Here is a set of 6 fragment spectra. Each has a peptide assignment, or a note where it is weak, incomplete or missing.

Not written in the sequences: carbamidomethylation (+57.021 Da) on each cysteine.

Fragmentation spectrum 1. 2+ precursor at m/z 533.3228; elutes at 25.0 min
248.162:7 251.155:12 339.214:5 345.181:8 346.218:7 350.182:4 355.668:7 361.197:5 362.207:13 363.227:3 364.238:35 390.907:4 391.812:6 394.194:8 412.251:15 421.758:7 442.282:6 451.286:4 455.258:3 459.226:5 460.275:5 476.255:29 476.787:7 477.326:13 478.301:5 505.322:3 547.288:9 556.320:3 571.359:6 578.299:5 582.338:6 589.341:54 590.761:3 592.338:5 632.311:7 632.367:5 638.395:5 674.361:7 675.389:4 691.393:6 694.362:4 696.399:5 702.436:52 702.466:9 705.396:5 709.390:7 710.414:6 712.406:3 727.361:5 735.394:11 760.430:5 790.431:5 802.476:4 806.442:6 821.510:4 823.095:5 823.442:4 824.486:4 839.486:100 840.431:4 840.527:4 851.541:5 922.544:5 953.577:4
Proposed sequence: LLHIINNTK
Confidence: confident
Modifications: none | Precursor mass error: -3.0 ppm | Bond coverage: 8 of 8 | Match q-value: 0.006 | Measured neutral mass: 1064.631 Da
Assignments: y7 839.49, y5 589.34, y6 702.44, b3 364.24, y4 476.26, b4 477.33, y3 362.21, internal LH 251.16, y3-NH3 345.18, y8 2+ 476.79, y2 248.16, y4-NH3 459.23, b8 2+ 460.28

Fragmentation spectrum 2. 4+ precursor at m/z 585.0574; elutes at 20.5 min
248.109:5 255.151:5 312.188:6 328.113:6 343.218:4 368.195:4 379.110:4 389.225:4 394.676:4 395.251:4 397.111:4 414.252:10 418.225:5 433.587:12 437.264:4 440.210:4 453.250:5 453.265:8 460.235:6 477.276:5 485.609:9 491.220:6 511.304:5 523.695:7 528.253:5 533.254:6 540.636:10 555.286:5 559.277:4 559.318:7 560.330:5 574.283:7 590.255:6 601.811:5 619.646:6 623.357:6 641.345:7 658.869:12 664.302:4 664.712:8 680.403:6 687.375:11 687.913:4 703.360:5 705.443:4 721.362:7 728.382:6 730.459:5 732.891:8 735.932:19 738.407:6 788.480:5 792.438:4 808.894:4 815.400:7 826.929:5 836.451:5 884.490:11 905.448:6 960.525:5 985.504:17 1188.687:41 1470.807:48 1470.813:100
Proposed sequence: EDTPKPAQPGQAPRPAGGAPAAPR
Confidence: probable
Modifications: none | Precursor mass error: +0.8 ppm | Bond coverage: 9 of 23 | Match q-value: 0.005 | Measured neutral mass: 2336.200 Da
Assignments: y16 1470.81, y13 1188.69, y14 2+ 658.87, y15 2+ 687.38, y4 414.25, internal QAPR 453.27, y21 3+ 664.71, b7-H2O 721.36, y12 2+ 559.32, b3-H2O 328.11, b14-H2O 2+ 728.38, b19-NH3 2+ 905.45, y18-NH3 2+ 826.93, b12-H2O 2+ 601.81, y5 511.30, y2-NH3 255.15, y3 343.22

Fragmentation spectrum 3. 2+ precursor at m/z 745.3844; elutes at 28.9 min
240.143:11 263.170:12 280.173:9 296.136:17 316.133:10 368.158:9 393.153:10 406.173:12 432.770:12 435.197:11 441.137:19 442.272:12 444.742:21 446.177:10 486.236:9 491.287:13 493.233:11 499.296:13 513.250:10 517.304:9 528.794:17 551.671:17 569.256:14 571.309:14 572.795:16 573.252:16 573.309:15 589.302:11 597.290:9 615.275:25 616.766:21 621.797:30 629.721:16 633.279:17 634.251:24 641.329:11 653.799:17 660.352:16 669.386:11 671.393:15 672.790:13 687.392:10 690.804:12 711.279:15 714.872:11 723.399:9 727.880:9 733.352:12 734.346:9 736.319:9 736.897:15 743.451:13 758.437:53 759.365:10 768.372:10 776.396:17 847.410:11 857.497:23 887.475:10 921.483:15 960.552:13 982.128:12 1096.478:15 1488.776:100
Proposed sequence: no reliable match
Measured neutral mass: 1488.754 Da

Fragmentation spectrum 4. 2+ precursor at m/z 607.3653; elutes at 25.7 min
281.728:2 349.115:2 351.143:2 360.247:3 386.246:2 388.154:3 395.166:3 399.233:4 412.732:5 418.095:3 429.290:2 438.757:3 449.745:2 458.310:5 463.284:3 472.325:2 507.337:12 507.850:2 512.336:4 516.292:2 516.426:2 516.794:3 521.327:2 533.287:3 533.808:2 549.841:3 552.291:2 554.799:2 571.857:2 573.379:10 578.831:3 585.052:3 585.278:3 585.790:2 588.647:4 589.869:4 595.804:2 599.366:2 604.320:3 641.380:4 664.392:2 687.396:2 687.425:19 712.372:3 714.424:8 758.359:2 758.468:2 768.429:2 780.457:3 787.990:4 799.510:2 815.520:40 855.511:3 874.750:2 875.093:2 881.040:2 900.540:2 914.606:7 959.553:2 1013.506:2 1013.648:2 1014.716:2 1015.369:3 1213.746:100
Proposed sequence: AEVVKNTLAIR
Confidence: probable
Modifications: none | Precursor mass error: -2.4 ppm | Bond coverage: 8 of 10 | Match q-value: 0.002 | Measured neutral mass: 1212.716 Da
Assignments: parent 1213.75, y7 815.52, y6 687.43, y9 2+ 507.34, y5 573.38, y8 914.61, b4 399.23, b6 641.38, b8 855.51, y9 1013.65, y10 2+ 571.86, y4 472.33

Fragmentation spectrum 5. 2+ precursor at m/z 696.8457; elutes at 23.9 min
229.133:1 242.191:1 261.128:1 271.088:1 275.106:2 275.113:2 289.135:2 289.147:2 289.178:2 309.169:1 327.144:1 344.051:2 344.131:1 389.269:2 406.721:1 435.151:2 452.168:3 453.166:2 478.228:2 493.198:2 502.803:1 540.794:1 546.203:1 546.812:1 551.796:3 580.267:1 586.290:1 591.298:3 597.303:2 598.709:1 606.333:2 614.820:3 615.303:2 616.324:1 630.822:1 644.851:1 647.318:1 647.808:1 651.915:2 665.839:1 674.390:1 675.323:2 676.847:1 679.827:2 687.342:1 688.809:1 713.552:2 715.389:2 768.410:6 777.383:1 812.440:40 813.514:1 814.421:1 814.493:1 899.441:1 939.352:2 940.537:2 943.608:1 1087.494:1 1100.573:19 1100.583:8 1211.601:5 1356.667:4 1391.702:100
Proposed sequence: no peptide assigned
Measured neutral mass: 1391.677 Da

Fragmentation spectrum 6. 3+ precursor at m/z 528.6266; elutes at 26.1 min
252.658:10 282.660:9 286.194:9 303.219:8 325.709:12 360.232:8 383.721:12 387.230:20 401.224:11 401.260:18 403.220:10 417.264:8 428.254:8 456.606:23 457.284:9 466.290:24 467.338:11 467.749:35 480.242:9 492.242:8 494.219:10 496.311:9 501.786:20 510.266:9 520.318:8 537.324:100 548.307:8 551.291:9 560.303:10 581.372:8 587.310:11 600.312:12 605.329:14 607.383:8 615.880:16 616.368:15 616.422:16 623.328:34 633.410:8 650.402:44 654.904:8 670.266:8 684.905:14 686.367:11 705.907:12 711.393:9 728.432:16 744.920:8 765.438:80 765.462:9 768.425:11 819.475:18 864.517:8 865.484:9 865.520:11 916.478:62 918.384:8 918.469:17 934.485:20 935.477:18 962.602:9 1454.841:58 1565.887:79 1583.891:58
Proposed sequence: no peptide assigned
Measured neutral mass: 1582.858 Da

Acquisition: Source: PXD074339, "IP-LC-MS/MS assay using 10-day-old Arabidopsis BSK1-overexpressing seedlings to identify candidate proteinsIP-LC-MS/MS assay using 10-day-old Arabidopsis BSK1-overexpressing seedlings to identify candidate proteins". Sample: Arabidopsis thaliana. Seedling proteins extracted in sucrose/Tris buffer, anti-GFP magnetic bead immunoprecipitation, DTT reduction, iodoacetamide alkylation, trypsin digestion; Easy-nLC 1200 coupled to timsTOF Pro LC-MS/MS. Conditions of this sample: material: seedlings; time: 10 days; extract: anti-GFP immunoprecipitation. The digesting enzyme was trypsin. Note that the data were acquired on timsTOF Pro with CID fragmentation.